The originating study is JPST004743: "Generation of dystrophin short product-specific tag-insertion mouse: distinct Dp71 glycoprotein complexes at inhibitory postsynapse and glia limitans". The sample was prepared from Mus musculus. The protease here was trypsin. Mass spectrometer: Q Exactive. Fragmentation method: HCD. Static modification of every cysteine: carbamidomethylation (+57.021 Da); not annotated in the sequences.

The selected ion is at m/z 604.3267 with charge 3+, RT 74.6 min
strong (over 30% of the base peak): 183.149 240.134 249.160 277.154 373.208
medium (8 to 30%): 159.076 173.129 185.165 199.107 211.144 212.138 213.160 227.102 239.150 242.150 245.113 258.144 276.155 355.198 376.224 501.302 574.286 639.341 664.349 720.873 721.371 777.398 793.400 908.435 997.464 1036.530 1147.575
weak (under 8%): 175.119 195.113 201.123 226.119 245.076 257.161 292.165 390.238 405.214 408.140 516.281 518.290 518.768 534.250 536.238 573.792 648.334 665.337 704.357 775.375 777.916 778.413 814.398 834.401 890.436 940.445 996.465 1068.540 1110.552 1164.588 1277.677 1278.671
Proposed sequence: GTVLYLQKDEYKPEK (99%)
Molecular formula: C83H131N19O26 | Monoisotopic mass: 1809.9513 Da | Intensity explained: 71% | Cleavages seen: 10 of 14 | Source protein: PH and SEC7 domain-containing protein 3 (Psd3, Q2PFD7) | Residues: 810-824
Peak identities: [(240.13, "b3-H2O"), (373.21, "y3"), (249.16, "int(LY-CO)"), (277.15, "int(LY)"), (159.08, "b2"), (258.14, "b3"), (908.44, "y7"), (185.17, "int(VL-CO)"), (227.10, "int(PE)"), (1036.53, "y8"), (213.16, "int(VL)"), (721.37, "y11^2 isotope"), (355.20, "y3-H2O"), (242.15, "y4-H2O^2"), (173.13, "int(TV-CO)"), (276.16, "y2"), (199.11, "int(PE-CO)"), (720.87, "y11^2"), (376.22, "int(VLY)"), (501.30, "y4"), (574.29, "y9-NH3^2"), (639.34, "y10^2"), (292.17, "int(YK)"), (201.12, "int(TV)"), (573.79, "y9-H2O^2"), (245.08, "int(DE)"), (405.21, "int(YLQ)"), (408.14, "int(DEY)"), (390.24, "int(LYL)"), (1164.59, "y9"), (257.16, "int(QK)"), (516.28, "b5-H2O"), (536.24, "int(KDEY)"), (1278.67, "y10 isotope"), (518.77, "y8^2"), (1277.68, "y10")]